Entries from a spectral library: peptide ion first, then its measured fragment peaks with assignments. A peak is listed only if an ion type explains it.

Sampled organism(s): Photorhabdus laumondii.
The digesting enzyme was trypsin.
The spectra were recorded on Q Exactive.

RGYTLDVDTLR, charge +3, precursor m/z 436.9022
99.056/5.9 = b2-NH3++
157.108/3.3 = y1-H2O
158.093/4.3 = y1-NH3
175.119/31.7 = y1
187.108/30.2 = DV-CO internal
187.145/6.5 = TL-CO internal
201.124/3.3 = LD-CO internal
215.103/10.3 = DV internal
215.138/5.9 = TL internal
217.082/3.9 = DT internal
229.119/10.1 = LD internal
230.619/3.5 = b4-H2O++
271.176/7.4 = y2-NH3
288.204/10.6 = y2
293.172/3.4 = y5-H2O++
349.198/6.0 = a3
372.225/3.0 = y3-NH3
377.193/14.8 = b3
389.251/50.4 = y3
450.247/18.0 = a4
460.231/32.2 = b4-H2O
478.242/84.2 = b4
486.269/9.6 = y4-H2O
487.257/3.7 = y4-NH3
504.278/100.0 = y4
563.330/19.5 = a5
591.326/26.8 = b5
603.347/42.3 = y5
689.327/7.0 = b6-NH3
700.364/7.0 = y6-H2O
701.358/3.1 = y6-H2O iso1
706.353/91.3 = b6
718.374/54.9 = y6
Estimated probability: 99%

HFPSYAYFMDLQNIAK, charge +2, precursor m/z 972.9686
136.076/5.5 = Imm-Y
147.113/5.1 = y1
185.093/2.3 = PS internal
200.139/3.0 = y2-H2O
201.124/4.3 = y2-NH3
218.150/7.4 = y2
242.150/2.5 = LQ internal
243.109/2.7 = QN internal
257.140/83.2 = a2
285.135/100.0 = b2
331.235/2.5 = y3
348.156/2.9 = PSY internal
356.193/2.3 = LQN internal
419.193/4.0 = PSYA internal
445.279/4.0 = y4
573.338/3.3 = y5
582.255/2.7 = PSYAY internal
686.422/8.7 = y6
703.323/2.7 = b6
729.323/3.0 = PSYAYF internal
801.448/5.0 = y7
830.907/2.5 = y14++
831.407/3.2 = y14++ iso1
866.384/4.5 = b7
904.443/2.3 = y15++
904.941/3.5 = y15++ iso1
932.490/5.5 = y8
1013.457/2.8 = b8
1079.556/7.6 = y9
1242.620/6.0 = y10
1259.517/4.9 = b10
1313.658/5.1 = y11
1476.728/2.4 = y12
1477.716/2.8 = y12 iso1
1563.755/2.9 = y13
1643.794/3.4 = y14-NH3
1660.811/41.1 = y14
Estimated probability: 99%

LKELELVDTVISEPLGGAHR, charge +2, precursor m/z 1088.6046
175.119/21.7 = y1
242.186/16.5 = b2
243.134/7.7 = EL internal
312.179/7.8 = y2
353.219/6.8 = b3-H2O
356.219/3.9 = LEL internal
371.229/21.7 = b3
372.177/14.1 = ELE internal
440.237/5.9 = y4
484.314/12.7 = b4
485.260/10.6 = ELEL internal
497.258/13.1 = y5
500.272/7.7 = KELE internal
585.357/5.4 = a5
595.346/8.3 = b5-H2O
613.356/32.1 = b5
698.445/7.5 = a6
707.395/80.7 = y7
726.440/36.0 = b6
797.515/8.2 = a7
807.499/4.5 = b7-H2O
825.509/46.2 = b7
836.438/22.0 = y8
903.491/4.3 = y17++
923.470/72.6 = y9
940.536/24.4 = b8
968.016/5.3 = y18++
1023.572/6.8 = b9-H2O
1032.062/4.2 = y19++
1032.565/6.6 = y19++ iso1
1036.555/77.3 = y10
1041.584/13.9 = b9
1079.600/15.9 = prec-H2O++
1080.098/22.9 = prec-NH3++
1117.611/27.2 = y11-H2O
1122.642/13.3 = b10-H2O
1135.622/31.7 = y11
1140.654/22.3 = b10
1236.672/52.6 = y12
1253.738/16.0 = b11
1333.693/5.5 = y13-H2O
1334.678/5.8 = y13-NH3
1340.776/4.6 = b12
1351.699/100.0 = y13
1450.767/61.2 = y14
1469.810/9.0 = b13
1563.851/37.5 = y15
1692.897/21.0 = y16
1805.975/8.8 = y17
1935.028/5.7 = y18
Estimated probability: 99%